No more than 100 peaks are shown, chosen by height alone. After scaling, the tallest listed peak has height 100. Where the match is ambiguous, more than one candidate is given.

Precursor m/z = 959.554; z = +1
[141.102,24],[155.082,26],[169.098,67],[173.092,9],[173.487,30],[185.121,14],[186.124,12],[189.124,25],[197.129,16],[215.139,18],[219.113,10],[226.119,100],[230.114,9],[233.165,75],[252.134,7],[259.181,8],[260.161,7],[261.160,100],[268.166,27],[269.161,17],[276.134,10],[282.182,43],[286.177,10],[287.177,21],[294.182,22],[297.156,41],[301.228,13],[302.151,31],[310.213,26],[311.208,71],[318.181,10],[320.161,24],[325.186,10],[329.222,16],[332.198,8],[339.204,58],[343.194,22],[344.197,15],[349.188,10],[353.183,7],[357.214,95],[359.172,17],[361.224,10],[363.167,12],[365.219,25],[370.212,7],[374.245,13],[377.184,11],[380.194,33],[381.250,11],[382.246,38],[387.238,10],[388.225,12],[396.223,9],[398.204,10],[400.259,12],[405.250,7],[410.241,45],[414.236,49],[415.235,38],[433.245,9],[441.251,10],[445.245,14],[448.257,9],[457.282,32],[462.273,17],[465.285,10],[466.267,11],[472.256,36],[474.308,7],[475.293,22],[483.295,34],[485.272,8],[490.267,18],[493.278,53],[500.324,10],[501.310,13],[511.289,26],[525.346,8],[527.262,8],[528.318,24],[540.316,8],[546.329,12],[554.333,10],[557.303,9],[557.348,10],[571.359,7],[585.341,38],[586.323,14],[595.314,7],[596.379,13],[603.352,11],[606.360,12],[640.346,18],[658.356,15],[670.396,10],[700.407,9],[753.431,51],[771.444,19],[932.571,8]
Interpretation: FLLTAGPALG [high, 99%]
Molecular formula: C46H74N10O12 | Bond coverage: 7 of 9 | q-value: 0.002 | Source protein: Store-operated calcium entry-associated regulatory factor (SARAF, Q96BY9) | Protein positions: 21-30 | Species: Homo sapiens | Observed mass: 958.547 Da | Order not shown by the fragments: F1-L2, L9-G10
Fragment matches:
261.160	b2
226.119	internal AGP
357.214	y4
233.165	a2
339.204	y4-H2O
753.431	b8-H2O
414.236	y5
282.182	internal PAL
297.156	internal AGPA
585.341	b6-H2O
268.166	internal LTA-H2O
189.124	y2
528.318	b5-H2O
343.194	internal LTAG
475.293	b4
771.444	b8
586.323	y7
374.245	b3
546.329	b5
603.352	b6
286.177	internal LTA
700.407	b7
230.114	internal TAG
485.272	y6
260.161	y3

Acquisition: Organism of origin: Homo sapiens. Recorded for this sample: run type: fraction series; strain: SK-N-MC expressing HLA-A*02:01; material: cells; health: Ewing sarcoma; treatment: untreated; extract: HLA class I peptides (bb7.2 immunoprecipitation); fraction: 6. These peptides were analyzed without prior protease digestion. Data were collected on Orbitrap Fusion.